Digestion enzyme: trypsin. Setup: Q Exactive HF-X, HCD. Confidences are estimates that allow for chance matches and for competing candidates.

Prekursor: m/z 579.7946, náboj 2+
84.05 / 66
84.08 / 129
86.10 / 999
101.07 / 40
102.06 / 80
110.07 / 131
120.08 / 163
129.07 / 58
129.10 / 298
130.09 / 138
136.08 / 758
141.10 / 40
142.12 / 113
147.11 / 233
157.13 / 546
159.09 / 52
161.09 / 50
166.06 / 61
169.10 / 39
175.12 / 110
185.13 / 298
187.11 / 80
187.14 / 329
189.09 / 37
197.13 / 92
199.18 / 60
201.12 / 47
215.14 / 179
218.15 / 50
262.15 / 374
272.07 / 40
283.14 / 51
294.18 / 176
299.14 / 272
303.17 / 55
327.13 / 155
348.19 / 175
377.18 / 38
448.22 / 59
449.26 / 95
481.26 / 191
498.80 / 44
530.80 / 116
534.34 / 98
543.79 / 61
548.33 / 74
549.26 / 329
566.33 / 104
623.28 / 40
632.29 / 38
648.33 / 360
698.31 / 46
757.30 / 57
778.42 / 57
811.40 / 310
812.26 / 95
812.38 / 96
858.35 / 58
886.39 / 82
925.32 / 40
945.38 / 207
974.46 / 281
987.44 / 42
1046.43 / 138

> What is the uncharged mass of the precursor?
1157.575 Da, where the mass equals 2 times (m/z − 1.00728).

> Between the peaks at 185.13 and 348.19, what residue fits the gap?
Measured gap 163.06 versus residue mass 163.06: a match to tyrosine (Y).

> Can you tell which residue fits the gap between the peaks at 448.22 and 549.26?
Gap: 101.04 | Match: threonine (T) | Residue mass: 101.05

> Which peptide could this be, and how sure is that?
AIYYVTADSR, 0.99

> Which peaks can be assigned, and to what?
| m/z | ion |
|---|---|
| 86.10 | imm L/I |
| 136.08 | imm Y |
| 157.13 | a2 |
| 175.12 | y1 |
| 185.13 | b2 |
| 201.12 | int(VT) |
| 262.15 | y2 |
| 299.14 | int(YY-CO) |
| 327.13 | int(YY) |
| 348.19 | b3 |
| 377.18 | y3 |
| 448.22 | y4 |
| 549.26 | y5 |
| 648.33 | y6 |
| 811.40 | y7 |
| 974.46 | y8 |

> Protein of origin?
Heat shock protein 90 (HSP1, D7G843), residues 550 to 559.

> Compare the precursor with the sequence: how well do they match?
With a calculated m/z of 579.7931, the error comes to +2.6 ppm.